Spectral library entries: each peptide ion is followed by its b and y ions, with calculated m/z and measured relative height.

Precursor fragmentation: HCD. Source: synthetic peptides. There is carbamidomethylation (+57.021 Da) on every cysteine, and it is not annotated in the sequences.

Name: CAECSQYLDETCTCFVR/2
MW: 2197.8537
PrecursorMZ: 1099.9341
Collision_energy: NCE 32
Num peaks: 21
175.119 31 y1
232.075 62 b2
274.187 12 y2
361.118 100 b3
421.256 16 y3
521.148 19 b4
581.286 15 y4
608.180 6 b5
682.334 17 y5
736.239 8 b6
842.365 28 y6
899.302 7 b7
943.412 35 y7
1012.386 2 b8
1072.455 35 y8
1187.482 56 y9
1300.566 45 y10
1463.629 31 y11
1591.688 8 y12
1678.720 9 y13
1838.751 3 y14

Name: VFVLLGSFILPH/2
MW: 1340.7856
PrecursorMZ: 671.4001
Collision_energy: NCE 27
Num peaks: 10
156.077 100 y1
247.144 74 b2
253.130 93 y2
346.213 48 b3
459.297 24 b4
572.381 13 b5
770.420 74 y7
883.504 39 y8
996.588 28 y9
1095.656 21 y10

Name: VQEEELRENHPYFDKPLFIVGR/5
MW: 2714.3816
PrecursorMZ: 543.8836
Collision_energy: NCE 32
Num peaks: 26
175.119 10 y1
228.134 21 b2
232.140 13 y2
296.184 4 y5++
331.209 46 y3
401.253 25 y7++
444.293 60 y4
465.300 6 y8++
484.606 44 y12+++
522.814 2 y9++
530.293 2 y13+++
564.270 2 b9++
568.307 2 y14+++
591.361 100 y5
596.348 19 y10++
632.799 2 b10++
677.880 24 y11++
704.445 28 y6
726.406 30 y12++
787.078 4 y19+++
801.498 45 y7
830.092 4 y20+++
929.593 4 y8
1044.620 3 y9
1127.533 6 b9
1191.688 2 y10

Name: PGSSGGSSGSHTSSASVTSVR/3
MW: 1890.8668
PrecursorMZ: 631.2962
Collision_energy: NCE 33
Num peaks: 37
155.081 66 b2
175.119 21 y1
242.114 37 b3
274.187 2 y2
329.146 10 b4
361.219 9 y3
386.167 3 b5
443.188 1 b6
449.686 34 b11++
462.267 24 y4
500.210 28 b12++
530.221 3 b7
543.726 7 b13++
561.336 14 y5
566.291 14 y11++
587.242 7 b14++
609.807 4 y12++
622.761 6 b15++
638.318 7 y13++
648.367 36 y6
666.277 4 b16++
681.834 13 y14++
719.405 26 y7
725.350 9 y15++
753.861 20 y16++
761.306 11 b10
782.372 42 y17++
806.437 40 y8
825.888 37 y18++
869.404 57 y19++
893.469 77 y9
897.914 100 y20++
994.516 51 y10
1131.575 8 y11
1218.607 3 y12
1275.629 3 y13
1362.661 2 y14

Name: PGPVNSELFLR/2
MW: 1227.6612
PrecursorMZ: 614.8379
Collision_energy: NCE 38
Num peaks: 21
155.081 76 b2
175.119 73 y1
252.134 13 b3
288.203 8 y2
339.203 2 y5++
351.203 13 b4
435.271 13 y3
465.246 2 b5
489.274 3 y8++
537.801 15 y9++
548.355 26 y4
566.311 3 y10++
677.398 20 y5
681.320 3 b7
764.430 42 y6
794.404 2 b8
878.473 100 y7
941.473 2 b9
977.541 58 y8
1074.594 17 y9
1131.616 45 y10

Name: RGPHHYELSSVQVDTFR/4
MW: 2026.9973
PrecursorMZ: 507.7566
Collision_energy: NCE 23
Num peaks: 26
175.119 6 y1
269.635 3 y4++
319.169 10 y5++
322.187 10 y2
374.686 10 b6++
383.198 18 y6++
421.879 5 b11+++
423.235 26 y3
432.732 3 y7++
439.207 9 b7++
448.242 4 b4
464.565 7 b12+++
495.749 24 b8++
497.588 3 b13+++
538.262 91 y4
539.265 45 b9++
576.306 3 y10++
582.781 100 b10++
585.300 6 b5
632.315 34 b11++
637.330 97 y5
640.828 16 y11++
696.344 65 b12++
748.364 26 b6
765.389 40 y6
803.392 9 b14++

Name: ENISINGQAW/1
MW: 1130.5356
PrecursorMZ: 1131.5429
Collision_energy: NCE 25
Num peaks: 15
244.093 26 b2
276.134 10 y2
357.177 22 b3
404.193 12 y3
444.209 40 b4
461.214 10 y4
557.293 10 b5
575.257 92 y5
671.336 43 b6
688.341 24 y6
728.357 32 b7
775.373 36 y7
856.416 56 b8
888.457 17 y8
927.453 100 b9

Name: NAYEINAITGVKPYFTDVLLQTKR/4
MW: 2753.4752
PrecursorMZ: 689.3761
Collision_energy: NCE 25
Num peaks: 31
175.119 3 y1
186.087 39 b2
323.206 1 y5++
349.151 21 b3
379.748 1 y6++
429.282 3 y7++
478.193 6 b4
486.795 1 y8++
532.320 4 y4
537.319 2 y9++
591.277 4 b5
622.688 2 y16+++
645.404 4 y5
660.382 5 y17+++
684.061 6 y18+++
722.076 22 y19+++
740.912 3 y12++
758.488 3 y6
759.770 43 y20+++
802.785 55 y21+++
804.959 2 y13++
857.139 100 y22+++
860.795 1 b23+++
880.818 5 y23+++
883.004 7 y15++
933.528 17 y16++
949.470 1 b17++
990.070 6 y17++
1025.588 2 y18++
1082.610 4 y19++
1139.152 2 y20++

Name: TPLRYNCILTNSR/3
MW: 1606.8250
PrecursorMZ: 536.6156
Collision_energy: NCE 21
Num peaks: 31
175.119 1 y1
199.108 4 b2
234.650 1 b4++
239.124 2 y4++
262.151 1 y2
295.666 10 y5++
312.192 1 b3
316.182 1 b5++
352.208 2 y6++
373.203 4 b6++
376.194 9 y3
432.224 3 y7++
453.219 49 b7++
468.293 2 b4
477.242 54 y4
489.245 1 y8++
509.761 48 b8++
566.303 19 b9++
570.777 1 y9++
590.326 100 y5
616.826 4 b10++
631.356 1 b5
648.828 5 y10++
703.410 11 y6
705.370 20 y11++
745.399 3 b6
753.896 9 y12++
863.440 2 y7
905.430 14 b7
1018.514 8 b8
1131.598 1 b9

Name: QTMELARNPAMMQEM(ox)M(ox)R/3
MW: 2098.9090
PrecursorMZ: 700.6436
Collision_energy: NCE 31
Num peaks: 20
230.114 29 b2
363.649 5 y5++
429.169 24 y6++
469.190 16 y3
494.690 6 y7++
556.779 13 b10++
578.734 16 y9++
598.232 37 y4
713.807 20 y11++
726.291 52 y5
749.325 69 y12++
805.867 44 y13++
857.331 59 y6
870.388 57 y14++
935.909 100 y15++
944.462 13 b8
986.432 33 y16++
988.372 73 y7
1059.409 12 y8
1156.462 6 y9

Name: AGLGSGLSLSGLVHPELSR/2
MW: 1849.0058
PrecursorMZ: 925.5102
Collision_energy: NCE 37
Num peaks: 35
129.066 1 b2
175.119 15 y1
242.150 5 b3
262.151 8 y2
299.171 6 b4
375.235 17 y3
386.203 4 b5
443.225 4 b6
504.278 5 y4
504.285 5 y9++
547.801 2 y10++
556.309 4 b7
601.330 100 y5
604.343 1 y11++
643.341 3 b8
647.859 1 y12++
732.912 2 y14++
738.389 47 y6
738.396 47 b16++
804.939 1 y16++
837.458 23 y7
838.454 10 b18++
861.481 1 y17++
900.479 2 b11
950.542 7 y8
1007.563 28 y9
1013.563 1 b12
1094.595 53 y10
1207.679 21 y11
1249.690 3 b14
1294.711 41 y12
1407.795 7 y13
1464.817 7 y14
1551.849 4 y15
1608.870 4 y16

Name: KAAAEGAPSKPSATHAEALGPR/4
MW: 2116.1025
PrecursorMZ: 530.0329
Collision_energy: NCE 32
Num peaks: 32
175.119 5 y1
272.172 3 y2
329.193 15 y3
402.879 12 y12+++
425.730 8 y8++
442.277 6 y4
468.913 6 b15+++
476.254 5 y9++
492.592 7 b16+++
506.939 32 y15+++
511.773 7 y10++
513.314 8 y5
528.278 15 b6
530.618 10 y16+++
555.289 10 y11++
559.285 7 b18+++
599.315 34 b7
603.815 100 y12++
616.318 15 y19+++
639.997 13 y20+++
642.357 19 y6
663.676 18 y21+++
667.862 7 y13++
696.367 5 b8
711.378 13 y14++
713.394 25 y7
759.905 50 y15++
783.400 13 b9
823.934 13 y17++
850.453 7 y8
888.455 6 y18++
1206.623 9 y12

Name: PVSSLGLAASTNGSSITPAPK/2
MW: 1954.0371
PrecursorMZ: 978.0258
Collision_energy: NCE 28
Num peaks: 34
147.113 5 y1
197.128 16 b2
244.166 40 y2
284.160 28 b3
315.203 6 y3
371.193 29 b4
412.255 79 y4
484.277 22 b5
513.303 50 y5
541.298 20 b6
626.387 24 y6
654.382 30 b7
713.419 11 y7
725.419 37 b8
796.456 26 b9
800.451 4 y8
857.473 18 y9
879.965 5 y19++
883.488 6 b10
971.516 23 y10
984.536 4 b11
1072.563 30 y11
1098.579 4 b12
1159.595 74 y12
1230.632 93 y13
1301.670 100 y14
1414.754 26 y15
1442.749 6 b16
1471.775 75 y16
1543.796 12 b17
1584.859 8 y17
1671.891 7 y18
1711.886 4 b19
1758.923 12 y19